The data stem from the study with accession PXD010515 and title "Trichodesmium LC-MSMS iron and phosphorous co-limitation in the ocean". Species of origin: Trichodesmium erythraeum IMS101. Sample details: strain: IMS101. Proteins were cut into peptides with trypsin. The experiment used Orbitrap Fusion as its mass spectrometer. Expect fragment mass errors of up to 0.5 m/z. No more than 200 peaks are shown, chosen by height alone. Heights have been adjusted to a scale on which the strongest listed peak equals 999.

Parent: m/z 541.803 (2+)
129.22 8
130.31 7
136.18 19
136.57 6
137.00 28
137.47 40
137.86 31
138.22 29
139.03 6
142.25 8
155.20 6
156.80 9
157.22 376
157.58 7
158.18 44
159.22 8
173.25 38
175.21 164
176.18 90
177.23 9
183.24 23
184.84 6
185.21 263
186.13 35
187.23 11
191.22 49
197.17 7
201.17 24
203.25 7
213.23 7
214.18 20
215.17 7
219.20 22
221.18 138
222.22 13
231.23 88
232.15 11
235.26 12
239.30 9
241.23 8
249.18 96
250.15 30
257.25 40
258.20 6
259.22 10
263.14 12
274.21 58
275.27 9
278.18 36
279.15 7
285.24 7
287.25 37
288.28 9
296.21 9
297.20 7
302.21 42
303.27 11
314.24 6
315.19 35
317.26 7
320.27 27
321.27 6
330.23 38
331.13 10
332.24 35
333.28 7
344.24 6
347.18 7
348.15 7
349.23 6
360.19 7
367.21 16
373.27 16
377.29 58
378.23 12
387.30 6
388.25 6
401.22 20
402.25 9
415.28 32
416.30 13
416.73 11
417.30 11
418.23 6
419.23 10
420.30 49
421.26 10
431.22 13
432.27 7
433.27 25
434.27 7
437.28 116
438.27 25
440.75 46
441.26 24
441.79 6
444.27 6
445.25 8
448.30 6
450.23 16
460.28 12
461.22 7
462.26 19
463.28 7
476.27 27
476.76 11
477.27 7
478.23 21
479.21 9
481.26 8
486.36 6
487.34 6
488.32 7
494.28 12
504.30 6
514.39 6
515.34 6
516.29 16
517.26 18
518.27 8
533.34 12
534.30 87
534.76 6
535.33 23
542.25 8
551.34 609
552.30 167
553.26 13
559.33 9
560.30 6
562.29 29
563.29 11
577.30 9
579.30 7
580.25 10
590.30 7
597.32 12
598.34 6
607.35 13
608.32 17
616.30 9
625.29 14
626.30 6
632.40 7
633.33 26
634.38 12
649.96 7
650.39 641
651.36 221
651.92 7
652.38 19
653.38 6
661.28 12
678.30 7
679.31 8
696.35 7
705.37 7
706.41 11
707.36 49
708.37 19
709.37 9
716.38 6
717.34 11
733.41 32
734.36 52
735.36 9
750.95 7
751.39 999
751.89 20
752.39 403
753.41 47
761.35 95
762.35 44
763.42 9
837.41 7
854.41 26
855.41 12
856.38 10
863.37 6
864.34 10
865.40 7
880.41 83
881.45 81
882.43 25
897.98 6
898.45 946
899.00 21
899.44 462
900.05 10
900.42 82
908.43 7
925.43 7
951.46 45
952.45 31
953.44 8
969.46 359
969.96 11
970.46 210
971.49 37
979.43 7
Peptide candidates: {"LAFTVNYVR": "secure, 99%"}
Matched intensity: 57%; Bonds covered: 8 of 8; From protein: Carbohydrate-selective porin OprB (Tery_4466, Q10WC1); Species: Trichodesmium erythraeum; Order not shown by the fragments: none
Fragment annotation:
mz,ion
157.22,a2
175.21,y1
185.21,b2
257.25,y2-NH3
274.21,y2
332.24,b3
415.28,b4-H2O
420.30,y3-NH3
421.26,y3-NH3+i
433.27,b4
434.27,b4+i
437.28,y3
438.27,y3+i
534.30,y4-NH3
551.34,y4
552.30,y4+i
633.33,y5-NH3
634.38,y5-NH3+i
650.39,y5
651.36,y5+i
733.41,y6-H2O
734.36,y6-NH3
735.36,y6-NH3+i
751.39,y6
898.45,y7
951.46,y8-H2O
969.46,y8